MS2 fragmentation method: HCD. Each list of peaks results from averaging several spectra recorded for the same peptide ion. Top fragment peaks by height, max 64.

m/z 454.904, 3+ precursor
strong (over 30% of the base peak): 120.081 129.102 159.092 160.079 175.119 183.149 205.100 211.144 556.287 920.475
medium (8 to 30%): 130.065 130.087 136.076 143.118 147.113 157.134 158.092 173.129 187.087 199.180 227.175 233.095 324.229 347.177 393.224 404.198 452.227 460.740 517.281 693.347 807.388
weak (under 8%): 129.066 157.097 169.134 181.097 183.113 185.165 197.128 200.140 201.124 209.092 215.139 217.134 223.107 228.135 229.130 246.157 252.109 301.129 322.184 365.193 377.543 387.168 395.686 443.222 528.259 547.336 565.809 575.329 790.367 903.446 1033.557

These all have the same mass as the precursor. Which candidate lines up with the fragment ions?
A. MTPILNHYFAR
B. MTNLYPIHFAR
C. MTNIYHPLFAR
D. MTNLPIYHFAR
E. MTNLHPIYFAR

A fits best.

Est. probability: 99%
Peak annotations: Imm-F at 120.081 | Imm-Y at 136.076 | y1-NH3 at 158.092 | y1 at 175.119 | internal-PI-CO at 183.149 | internal-IL-CO at 199.180 | internal-LN-CO at 200.140 | a2 at 205.100 | internal-PI at 211.144 | internal-IL at 227.175 | internal-LN at 228.135 | y2-NH3 at 229.130 | b2 at 233.095 | y2 at 246.157 | internal-NH at 252.109 | internal-HY at 301.129 | internal-PIL at 324.229 | y5 2+ at 347.177 | internal-LNH at 365.193 | y9 3+ at 377.543 | y3 at 393.224 | y7-NH3 2+ at 452.227 | y7 2+ at 460.740 | y8 2+ at 517.281 | internal-LNHY at 528.259 | y4 at 556.287 | y9 2+ at 565.809 | internal-PILNH at 575.329 | y5 at 693.347 | y7-NH3 at 903.446 | y7 at 920.475 | y8 at 1033.557